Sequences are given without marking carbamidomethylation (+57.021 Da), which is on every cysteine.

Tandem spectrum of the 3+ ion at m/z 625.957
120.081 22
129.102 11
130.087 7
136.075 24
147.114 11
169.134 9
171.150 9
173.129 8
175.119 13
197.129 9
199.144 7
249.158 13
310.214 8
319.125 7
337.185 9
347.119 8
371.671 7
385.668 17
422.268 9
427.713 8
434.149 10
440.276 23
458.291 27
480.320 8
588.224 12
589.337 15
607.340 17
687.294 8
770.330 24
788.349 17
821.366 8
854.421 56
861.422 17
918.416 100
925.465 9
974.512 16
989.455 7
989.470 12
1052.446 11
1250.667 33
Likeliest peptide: CWSPGVTVAPEM(+15.99)CPIR, very strong, 99%
PTMs: oxidation on M12
Elemental formula: C80H126N22O24S3
Explained intensity: 39%
Backbone bonds with an ion: 8 of 15
Observed mass: 1874.849 Da
Matched peaks: 175.119 is y1 | 821.366 is y6 | 918.416 is y7 | 989.455 is y8 | 347.119 is b2 | 434.149 is b3 | 588.224 is b5 | 687.294 is b6 | 854.421 is y7-CH4SO | 770.330 is b7-H2O | 319.125 is a2

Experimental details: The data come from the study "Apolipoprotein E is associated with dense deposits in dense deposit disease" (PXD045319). Source organism: Homo sapiens. Sample details: material: laser-microdissected glomeruli (FFPE kidney biopsy). Protein cleavage by trypsin.